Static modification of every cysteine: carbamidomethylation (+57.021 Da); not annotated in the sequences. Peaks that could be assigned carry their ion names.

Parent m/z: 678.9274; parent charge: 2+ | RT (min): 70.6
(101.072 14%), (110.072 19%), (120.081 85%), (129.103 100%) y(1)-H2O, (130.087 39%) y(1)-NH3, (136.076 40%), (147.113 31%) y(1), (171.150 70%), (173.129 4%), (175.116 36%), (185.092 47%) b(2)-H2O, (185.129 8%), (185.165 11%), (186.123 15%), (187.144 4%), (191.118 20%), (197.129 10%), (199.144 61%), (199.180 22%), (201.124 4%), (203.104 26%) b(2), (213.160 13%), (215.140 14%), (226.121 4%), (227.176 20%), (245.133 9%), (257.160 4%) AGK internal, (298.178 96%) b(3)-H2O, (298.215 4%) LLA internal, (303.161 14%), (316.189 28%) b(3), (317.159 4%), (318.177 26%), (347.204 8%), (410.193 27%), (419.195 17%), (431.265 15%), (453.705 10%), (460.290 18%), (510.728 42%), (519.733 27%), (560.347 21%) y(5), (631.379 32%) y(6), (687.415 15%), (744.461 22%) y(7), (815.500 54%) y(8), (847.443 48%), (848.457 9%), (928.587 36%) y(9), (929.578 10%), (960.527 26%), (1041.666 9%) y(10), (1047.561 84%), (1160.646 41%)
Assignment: TTLLLALAGKLDK (almost certain)
Modifications: none; Formula: C62H113N15O18; Mass error: +1.1 ppm; Cleavages seen: 8 of 12; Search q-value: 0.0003; Observed mass: 1355.840 Da

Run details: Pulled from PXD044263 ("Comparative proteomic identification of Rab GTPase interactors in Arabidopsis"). Sample: Arabidopsis thaliana. Sample conditions: strain: Col-0; material: roots; treatment: naphthyl acetic acid; dose: 5 µM; time: 3 days after treatment (17 days growth); medium: 0.3x Murashige and Skoog, 1% sucrose, liquid; extract: anti-GFP co-immunoprecipitation of crosslinked microsomes. Proteins were proteolysed with trypsin. MS used: Q Exactive.